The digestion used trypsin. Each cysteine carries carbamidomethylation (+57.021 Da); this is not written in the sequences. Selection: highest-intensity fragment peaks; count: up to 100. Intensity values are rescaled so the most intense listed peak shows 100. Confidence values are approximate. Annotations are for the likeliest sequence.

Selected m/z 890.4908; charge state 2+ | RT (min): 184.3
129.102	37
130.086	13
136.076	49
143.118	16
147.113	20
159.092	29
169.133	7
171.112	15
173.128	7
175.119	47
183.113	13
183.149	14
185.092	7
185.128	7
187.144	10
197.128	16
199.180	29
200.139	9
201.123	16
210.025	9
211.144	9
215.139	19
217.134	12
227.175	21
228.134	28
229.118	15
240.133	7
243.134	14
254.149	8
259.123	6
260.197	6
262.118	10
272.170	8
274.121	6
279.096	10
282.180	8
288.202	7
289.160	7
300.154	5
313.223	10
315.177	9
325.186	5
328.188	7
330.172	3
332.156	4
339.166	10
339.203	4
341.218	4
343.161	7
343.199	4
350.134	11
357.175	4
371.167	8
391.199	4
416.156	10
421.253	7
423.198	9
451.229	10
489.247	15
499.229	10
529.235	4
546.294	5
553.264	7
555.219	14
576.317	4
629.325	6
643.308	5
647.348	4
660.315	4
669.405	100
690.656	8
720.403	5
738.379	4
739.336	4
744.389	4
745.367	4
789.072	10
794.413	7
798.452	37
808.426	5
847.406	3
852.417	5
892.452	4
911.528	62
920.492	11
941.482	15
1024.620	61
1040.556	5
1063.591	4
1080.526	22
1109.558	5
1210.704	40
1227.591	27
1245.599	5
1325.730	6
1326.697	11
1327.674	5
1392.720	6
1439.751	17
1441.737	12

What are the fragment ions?
143.118 → a2
159.092 → Imm-W
171.112 → b2
175.119 → y1
200.139 → a3
228.134 → b3
282.180 → int PLA
289.160 → y2
313.223 → a4
341.218 → b4
343.161 → int IND
416.156 → int NDW
553.264 → b6-NH3
669.405 → y6
739.336 → b7-NH3
798.452 → y7
852.417 → b8-NH3
911.528 → y8
1024.620 → y9
1210.704 → y10
1325.730 → y11
1439.751 → y12

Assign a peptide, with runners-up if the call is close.
LGGINDWLLEPLAVNR
Confidence in the match: 0.99

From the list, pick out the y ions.
y1, y2, y6, y7, y8, y9, y10, y11 and y12.

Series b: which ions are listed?
b2, b3 and b4.

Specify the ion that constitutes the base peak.
That peak, m/z 669.405, is y6: the last 6 residues (PLAVNR), charge 1+.